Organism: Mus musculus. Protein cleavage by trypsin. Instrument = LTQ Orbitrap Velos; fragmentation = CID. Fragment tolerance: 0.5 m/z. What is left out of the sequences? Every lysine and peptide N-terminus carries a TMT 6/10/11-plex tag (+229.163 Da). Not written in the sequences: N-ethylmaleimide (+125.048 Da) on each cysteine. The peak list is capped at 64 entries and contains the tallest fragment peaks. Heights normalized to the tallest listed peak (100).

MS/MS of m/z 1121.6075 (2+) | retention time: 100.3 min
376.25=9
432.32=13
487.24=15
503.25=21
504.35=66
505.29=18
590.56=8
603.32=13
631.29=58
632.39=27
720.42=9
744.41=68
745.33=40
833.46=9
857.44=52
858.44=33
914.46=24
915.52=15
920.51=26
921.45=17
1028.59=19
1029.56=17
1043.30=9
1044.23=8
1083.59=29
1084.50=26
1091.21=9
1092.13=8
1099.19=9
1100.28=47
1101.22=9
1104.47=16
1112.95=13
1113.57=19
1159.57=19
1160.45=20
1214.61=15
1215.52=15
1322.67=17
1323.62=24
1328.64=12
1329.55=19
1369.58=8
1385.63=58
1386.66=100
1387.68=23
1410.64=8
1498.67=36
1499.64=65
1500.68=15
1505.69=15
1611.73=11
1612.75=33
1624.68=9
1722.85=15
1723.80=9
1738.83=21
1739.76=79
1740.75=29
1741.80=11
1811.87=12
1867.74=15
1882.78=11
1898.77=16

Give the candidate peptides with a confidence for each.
{"MAAQIIGNMYSLTDQK": 0.99}

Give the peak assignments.
376.25 [y1]; 432.32 [b2]; 487.24 [y2-NH3]; 503.25 [b3]; 504.35 [y2]; 505.29 [y2 isotope]; 603.32 [a4]; 631.29 [b4]; 632.39 [b4 isotope]; 720.42 [y4]; 744.41 [b5]; 745.33 [b5 isotope]; 833.46 [y5]; 857.44 [b6]; 858.44 [b6 isotope]; 914.46 [b7]; 915.52 [b7 isotope]; 920.51 [y6]; 921.45 [y6 isotope]; 1028.59 [b8]; 1083.59 [y7]; 1159.57 [b9]; 1214.61 [y8]; 1322.67 [b10]; 1328.64 [y9]; 1385.63 [y10]; 1498.67 [y11]; 1505.69 [b12-NH3]; 1611.73 [y12]; 1722.85 [y13-NH3]; 1723.80 [y13-NH3 isotope]; 1738.83 [b14]; 1739.76 [y13]; 1740.75 [y13 isotope]